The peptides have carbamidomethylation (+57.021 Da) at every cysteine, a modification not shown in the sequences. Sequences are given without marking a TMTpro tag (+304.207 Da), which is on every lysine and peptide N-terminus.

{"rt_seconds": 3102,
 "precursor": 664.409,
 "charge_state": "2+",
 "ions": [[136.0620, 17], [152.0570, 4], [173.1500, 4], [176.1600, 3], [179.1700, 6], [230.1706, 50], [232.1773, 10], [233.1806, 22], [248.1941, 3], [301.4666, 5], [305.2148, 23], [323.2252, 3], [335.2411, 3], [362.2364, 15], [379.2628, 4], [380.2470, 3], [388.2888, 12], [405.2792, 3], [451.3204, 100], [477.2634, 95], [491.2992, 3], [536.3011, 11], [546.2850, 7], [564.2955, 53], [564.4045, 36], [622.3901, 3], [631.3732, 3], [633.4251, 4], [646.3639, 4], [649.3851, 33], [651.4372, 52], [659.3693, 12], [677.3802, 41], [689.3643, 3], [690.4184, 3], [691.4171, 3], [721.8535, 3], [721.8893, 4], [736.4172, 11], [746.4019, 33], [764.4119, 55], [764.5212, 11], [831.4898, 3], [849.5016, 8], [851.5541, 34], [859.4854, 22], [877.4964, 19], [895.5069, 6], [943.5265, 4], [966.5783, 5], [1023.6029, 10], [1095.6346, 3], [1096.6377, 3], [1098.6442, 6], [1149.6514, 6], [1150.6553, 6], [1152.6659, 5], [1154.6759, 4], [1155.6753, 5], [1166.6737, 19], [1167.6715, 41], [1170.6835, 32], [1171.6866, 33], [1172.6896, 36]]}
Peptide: GDSLSLK [0.90] or GDSISIK [0.10]
Leucine and isoleucine cannot be told apart here.
PTMs: only the fixed ones; Molecular formula: C46[13C]14H104N10[15N]4O18; Explained intensity: 63%; Cleavages seen: 6 of 6; Order not fixed by the main ion series: none
Explained peaks under the best match:
m/z 451.3204: y1
m/z 564.4045: y2
m/z 651.4372: y3
m/z 764.5212: y4
m/z 851.5541: y5
m/z 966.5783: y6
m/z 362.2364: b1
m/z 477.2634: b2
m/z 564.2955: b3
m/z 677.3802: b4
m/z 764.4119: b5
m/z 877.4964: b6
m/z 633.4251: y3-H2O
m/z 546.2850: b3-H2O
m/z 659.3693: b4-H2O
m/z 746.4019: b5-H2O
m/z 859.4854: b6-H2O
m/z 536.3011: a3
m/z 649.3851: a4
m/z 736.4172: a5
m/z 849.5016: a6
m/z 305.2148: intact tag

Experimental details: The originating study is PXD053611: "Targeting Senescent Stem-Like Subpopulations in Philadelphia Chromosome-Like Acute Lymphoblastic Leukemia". The biological source of the sample is Mus musculus. Digestion: trypsin. Fragment spectra were generated by HCD and measured on Q Exactive HF.